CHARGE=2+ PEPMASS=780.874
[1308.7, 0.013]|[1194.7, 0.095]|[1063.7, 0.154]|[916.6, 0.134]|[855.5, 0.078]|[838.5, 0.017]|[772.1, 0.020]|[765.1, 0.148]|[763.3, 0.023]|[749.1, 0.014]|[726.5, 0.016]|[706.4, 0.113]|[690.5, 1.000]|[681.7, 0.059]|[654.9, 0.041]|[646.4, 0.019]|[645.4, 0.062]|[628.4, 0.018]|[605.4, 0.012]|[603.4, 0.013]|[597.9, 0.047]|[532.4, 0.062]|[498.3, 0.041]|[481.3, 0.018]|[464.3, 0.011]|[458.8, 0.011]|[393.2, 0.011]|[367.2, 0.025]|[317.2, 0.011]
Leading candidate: [TMT6plex]-SQC[Carbamidomethyl]TPLFMNAY (0.99)
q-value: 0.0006 | Specificity: one end was not made by the enzyme | Order not fixed by the main ion series: S1-C3, P5-L6, A10-Y11
Marked peaks: 1063.7: b7, 916.6: b6, 706.4: b4, 1194.7: b8, 855.5: y7, 645.4: y5, 498.3: y4, 367.2: y3, 646.4: y5 isotope, 1308.7: b9, 605.4: b3

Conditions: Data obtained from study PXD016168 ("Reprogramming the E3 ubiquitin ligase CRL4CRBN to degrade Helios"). This sample is of Homo sapiens origin. Digestion: trypsin. Run on Orbitrap Fusion Lumos, fragmented with CID. Low-resolution MS/MS; allow 0.5 m/z on fragment masses.